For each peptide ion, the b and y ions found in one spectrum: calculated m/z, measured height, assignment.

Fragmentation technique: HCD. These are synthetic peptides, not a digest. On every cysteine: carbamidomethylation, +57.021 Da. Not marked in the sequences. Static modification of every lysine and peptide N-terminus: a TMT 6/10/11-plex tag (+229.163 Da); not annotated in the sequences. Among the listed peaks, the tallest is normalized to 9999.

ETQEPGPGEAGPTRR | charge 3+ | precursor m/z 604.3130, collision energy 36
[
175.119, 1999 y1
265.164, 300 y4 2+
293.675, 600 y5 2+
329.193, 2700 y6 2+
331.220, 400 y2
359.213, 900 b1
393.714, 200 y7 2+
432.268, 100 y3
460.260, 800 b2
470.752, 1999 y9 2+
499.262, 500 y10 2+
529.320, 300 y4
547.789, 9999 y11 2+
586.342, 500 y5
588.319, 2600 b3
612.310, 200 y12 2+
657.379, 700 y6
676.339, 100 y13 2+
717.362, 7699 b4
726.863, 1000 y14 2+
786.422, 200 y7
814.414, 200 b5
818.910, 1100 b14 2+
843.443, 500 y8
871.436, 2199 b6
940.496, 300 y9
997.517, 300 y10
1025.510, 100 b8
1094.570, 300 y11
1154.553, 500 b9
1225.590, 100 b10
]

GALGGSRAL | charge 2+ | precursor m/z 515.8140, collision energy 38
[
132.102, 3899 y1
203.139, 3501 y2
287.192, 2199 b1
358.229, 3999 b2
359.240, 900 y3
414.748, 9999 b7 2+
446.272, 600 y4
450.267, 1999 b8 2+
471.313, 5400 b3
528.334, 3899 b4
560.315, 2600 y6
585.356, 4799 b5
672.388, 3899 b6
673.399, 3100 y7
744.436, 1000 y8
]

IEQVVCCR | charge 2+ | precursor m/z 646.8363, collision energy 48
[
175.119, 4399 y1
335.150, 1300 y2
343.254, 3300 b1
472.297, 6201 b2
495.180, 1200 y3
594.249, 1300 y4
600.355, 9999 b3
693.317, 700 y5
699.424, 3501 b4
798.492, 600 b5
821.376, 900 y6
950.418, 800 y7
]

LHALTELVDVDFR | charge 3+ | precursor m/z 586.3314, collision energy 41
[
175.119, 1700 y1
240.660, 6298 b2 2+
276.179, 3999 b3 2+
322.187, 9999 y2
332.721, 1200 b4 2+
343.254, 3000 b1
383.245, 800 b5 2+
437.214, 600 y3
447.766, 1000 b6 2+
480.313, 6801 b2
504.308, 100 b7 2+
536.283, 2099 y4
551.350, 5698 b3
651.310, 2500 y5
664.434, 1300 b4
750.378, 1999 y6
765.482, 400 b5
863.462, 1300 y7
894.525, 700 b6
992.505, 600 y8
1093.552, 700 y9
]

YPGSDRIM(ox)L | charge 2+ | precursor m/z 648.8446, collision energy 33
[
279.137, 900 y2
392.221, 400 y3
393.234, 9999 b1
452.731, 200 y8 2+
453.238, 1600 b6 2+
490.286, 100 b2
509.780, 500 b7 2+
547.308, 200 b3
548.323, 1200 y4
583.297, 900 b8 2+
634.340, 400 b4
749.367, 1400 b5
750.381, 600 y6
807.403, 200 y7
904.456, 3701 y8
905.468, 1999 b6
]

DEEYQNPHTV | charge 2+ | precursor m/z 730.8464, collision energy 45
[
110.071, 3501 immonium H
219.134, 100 y2
345.197, 2900 b1
356.193, 700 y3
453.246, 100 y4
474.240, 3000 b2
603.282, 9999 b3
766.346, 4899 b4
894.404, 3601 b5
1008.447, 2500 b6
]

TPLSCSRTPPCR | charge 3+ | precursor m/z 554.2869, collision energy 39
[
175.119, 7001 y1
265.131, 1700 y4 2+
315.655, 500 y5 2+
331.218, 7299 b1
335.150, 400 y2
432.202, 2400 y3
437.222, 1100 y7 2+
516.279, 3601 b7 2+
529.255, 9999 y4
541.355, 3899 b3
560.753, 500 y9 2+
566.803, 5898 b8 2+
615.329, 500 b9 2+
617.295, 300 y10 2+
628.387, 3000 b4
630.303, 4499 y5
665.821, 9701 y11 2+
743.871, 3401 b11 2+
788.417, 900 b5
875.449, 700 b6
]

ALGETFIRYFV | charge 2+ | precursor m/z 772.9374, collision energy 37
[
265.155, 2300 y2
301.207, 9999 b1
414.291, 3000 b2
471.313, 900 b3
559.332, 8700 b8 2+
584.319, 1000 y4
600.355, 4199 b4
640.864, 1300 b9 2+
697.403, 800 y5
701.403, 7402 b5
714.398, 1999 b10 2+
848.472, 8100 b6
945.519, 3200 y7
961.556, 1999 b7
1131.583, 4499 y9
1244.667, 4099 y10
]

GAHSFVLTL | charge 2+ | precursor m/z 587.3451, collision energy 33
[
132.102, 200 y1
233.150, 1800 y2
291.664, 3798 b4 2+
346.234, 200 y3
358.229, 300 b2
365.198, 9999 b5 2+
414.732, 9701 b6 2+
471.274, 1200 b7 2+
495.288, 800 b3
521.798, 400 b8 2+
582.320, 800 b4
729.388, 900 b5
828.457, 900 b6
941.541, 300 b7
]

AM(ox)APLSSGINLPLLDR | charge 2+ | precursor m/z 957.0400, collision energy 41
[
175.119, 9999 y1
290.146, 900 y2
301.207, 8197 b1
403.230, 800 y3
448.243, 3000 b2
516.314, 300 y4
519.280, 1500 b3
613.367, 3501 y5
616.333, 200 b4
726.451, 1200 y6
729.417, 600 b5
816.449, 300 b6
840.494, 1000 y7
903.481, 200 b7
953.578, 300 y8
960.502, 900 b8
1010.599, 1500 y9
1073.586, 100 b9
1097.631, 1200 y10
1184.663, 1200 y11
1187.629, 300 b10
1297.747, 500 y12
1394.800, 2900 y13
1465.837, 1100 y14
]